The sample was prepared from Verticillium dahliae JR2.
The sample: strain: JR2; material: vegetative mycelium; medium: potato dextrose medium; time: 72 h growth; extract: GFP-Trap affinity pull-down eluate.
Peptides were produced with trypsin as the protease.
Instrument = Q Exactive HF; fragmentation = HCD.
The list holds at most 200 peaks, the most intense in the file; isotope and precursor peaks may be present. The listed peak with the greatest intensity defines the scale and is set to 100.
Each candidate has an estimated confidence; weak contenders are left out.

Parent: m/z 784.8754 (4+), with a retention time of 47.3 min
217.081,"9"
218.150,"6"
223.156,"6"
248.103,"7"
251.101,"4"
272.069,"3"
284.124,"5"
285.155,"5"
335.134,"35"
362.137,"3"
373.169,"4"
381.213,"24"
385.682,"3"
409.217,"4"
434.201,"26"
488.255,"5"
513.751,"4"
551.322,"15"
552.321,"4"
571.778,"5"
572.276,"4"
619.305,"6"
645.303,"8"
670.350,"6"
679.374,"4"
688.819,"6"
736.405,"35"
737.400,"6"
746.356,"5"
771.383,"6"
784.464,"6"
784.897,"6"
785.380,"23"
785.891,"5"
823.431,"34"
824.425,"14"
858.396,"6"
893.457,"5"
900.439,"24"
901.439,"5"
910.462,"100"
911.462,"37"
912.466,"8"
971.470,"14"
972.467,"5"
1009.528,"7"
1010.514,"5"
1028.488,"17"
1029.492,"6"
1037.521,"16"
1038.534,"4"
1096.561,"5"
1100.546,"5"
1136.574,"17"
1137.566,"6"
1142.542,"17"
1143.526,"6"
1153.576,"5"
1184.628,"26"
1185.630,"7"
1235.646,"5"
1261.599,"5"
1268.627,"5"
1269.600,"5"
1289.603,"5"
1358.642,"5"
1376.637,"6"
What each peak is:
y2	218.150
y3	381.213
y5	551.322
y6	679.374
y7	736.405
y8	823.431
y9	910.462
y10	1009.528
y11	1096.561
y12	1153.576
y13	1268.627
b6	670.350
b7	771.383
b8	900.439
b9	971.470
b10	1028.488
b11	1142.542
b11 2+	571.778
b12	1289.603
b12 2+	645.303
b13	1376.637
b13 2+	688.819
y12-NH3	1136.574
b13-H2O	1358.642
TD internal	217.081
SY internal	251.101
LDGS internal	373.169
y5 M+1	552.321
b11 2+ M+1	572.276
b8 M+1	901.439
y9 M+1	911.462
y9 M+2	912.466
b9 M+1	972.467
b10 M+1	1029.492
Top hit: IGDREVTEAGNFSYTDLDGSVSSGQGLYAK
ID confidence: 0.99
Modified residues: none | Precursor error: +2.9 ppm | Share of listed intensity explained: 62% | Bonds covered: 19 of 29 | Protein match: Phosphoglucomutase (BJF96_g7742, A0A2J8FEV0) | Measured neutral mass: 3135.472 Da | Stretches of unproven order: I1-V6, Y14-L17, G26-L27, A29-K30